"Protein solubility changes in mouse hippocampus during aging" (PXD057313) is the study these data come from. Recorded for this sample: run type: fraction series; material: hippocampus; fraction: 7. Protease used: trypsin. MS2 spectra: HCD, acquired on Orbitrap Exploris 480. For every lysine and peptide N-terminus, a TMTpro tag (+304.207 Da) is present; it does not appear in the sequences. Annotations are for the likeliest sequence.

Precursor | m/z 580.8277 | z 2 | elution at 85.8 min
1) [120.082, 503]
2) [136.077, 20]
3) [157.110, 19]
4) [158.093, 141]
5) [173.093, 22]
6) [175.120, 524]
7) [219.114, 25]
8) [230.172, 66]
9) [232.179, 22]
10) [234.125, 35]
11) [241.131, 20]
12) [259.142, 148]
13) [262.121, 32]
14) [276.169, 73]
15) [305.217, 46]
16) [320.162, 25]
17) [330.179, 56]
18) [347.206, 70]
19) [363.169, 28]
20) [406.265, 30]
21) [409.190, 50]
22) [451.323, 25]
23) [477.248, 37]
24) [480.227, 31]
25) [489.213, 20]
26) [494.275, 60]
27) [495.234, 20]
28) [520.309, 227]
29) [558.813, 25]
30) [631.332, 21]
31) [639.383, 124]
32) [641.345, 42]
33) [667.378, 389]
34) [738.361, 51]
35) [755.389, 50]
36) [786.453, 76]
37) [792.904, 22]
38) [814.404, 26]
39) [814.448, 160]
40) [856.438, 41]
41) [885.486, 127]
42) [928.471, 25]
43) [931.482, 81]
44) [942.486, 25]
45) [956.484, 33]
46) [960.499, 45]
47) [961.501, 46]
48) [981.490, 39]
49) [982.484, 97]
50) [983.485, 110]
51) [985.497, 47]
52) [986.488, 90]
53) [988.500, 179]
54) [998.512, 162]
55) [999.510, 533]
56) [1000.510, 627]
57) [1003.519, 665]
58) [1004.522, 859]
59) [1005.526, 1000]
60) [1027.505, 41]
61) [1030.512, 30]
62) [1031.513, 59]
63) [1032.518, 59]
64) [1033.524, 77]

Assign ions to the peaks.
175.120 [y1+], 276.169 [y2+], 347.206 [y3+], 494.275 [y4+], 641.345 [y5+], 755.389 [y6+], 406.265 [b1+], 520.309 [b2+], 667.378 [b3+], 814.448 [b4+], 885.486 [b5+], 157.110 [y1-H2O+], 158.093 [y1-NH3+], 259.142 [y2-NH3+], 330.179 [y3-NH3+], 477.248 [y4-NH3+], 738.361 [y6-NH3+], 639.383 [a3+], 786.453 [a4+], 320.162 [int(FAT)], 409.190 [int(NFF)], 480.227 [int(NFFA)], 120.082 [imm F], 305.217 [whole tag]

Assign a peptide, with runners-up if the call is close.
#1 TNFFATR: 99%

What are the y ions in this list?
y1, y2, y3, y4, y5 and y6.

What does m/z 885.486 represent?
m/z 885.486 is b5+: the first 5 residues (TNFFA), charge 1+.

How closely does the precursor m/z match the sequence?
m/z calculated: 580.8228. Resulting error: +8.4 ppm.

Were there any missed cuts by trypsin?
No missed sites.